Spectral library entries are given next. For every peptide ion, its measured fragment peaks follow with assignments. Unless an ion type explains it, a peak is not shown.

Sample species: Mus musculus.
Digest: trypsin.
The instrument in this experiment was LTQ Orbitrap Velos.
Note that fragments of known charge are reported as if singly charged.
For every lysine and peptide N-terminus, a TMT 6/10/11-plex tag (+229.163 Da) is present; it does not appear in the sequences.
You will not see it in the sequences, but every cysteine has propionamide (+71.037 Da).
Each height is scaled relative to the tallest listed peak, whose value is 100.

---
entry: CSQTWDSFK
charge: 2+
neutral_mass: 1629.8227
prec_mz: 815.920
mz: [120.081, 230.171, 376.222, 376.277, 404.218, 463.251, 491.247, 523.342, 591.313, 610.378, 619.308, 720.359, 725.407, 807.413, 906.445, 911.484, 1012.528, 1021.462, 1108.502, 1227.618, 1630.830]
height: [5, 100, 31, 27, 35, 8, 16, 11, 12, 61, 29, 15, 16, 5, 5, 16, 9, 55, 13, 11, 50]
label: ["Imm-F", "tag ion", "a1", "y1", "b1", "a2", "b2", "y2", "a3", "y3", "b3", "b4", "y4", "parent-NH3++", "b5", "y5", "y6", "b6", "b7", "y8", "parent"]
How sure: 0.99

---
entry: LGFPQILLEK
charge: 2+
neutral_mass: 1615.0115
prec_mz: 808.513
mz: [226.120, 230.171, 315.261, 339.206, 343.255, 376.276, 400.278, 452.288, 505.320, 519.351, 547.348, 618.409, 731.494, 744.463, 772.454, 844.569, 885.544, 998.626, 1069.689, 1111.719, 1240.746, 1273.792]
height: [17, 100, 20, 11, 21, 25, 36, 5, 17, 37, 65, 23, 26, 4, 25, 8, 15, 12, 61, 6, 8, 11]
label: ["int(PQ)", "tag ion", "a1", "int(PQI)", "b1", "y1", "b2", "int(PQIL)", "y2", "a3", "b3", "y3", "y4", "a5", "b5", "y5", "b6", "b7", "y7", "b8", "b9", "y9"]
How sure: 0.99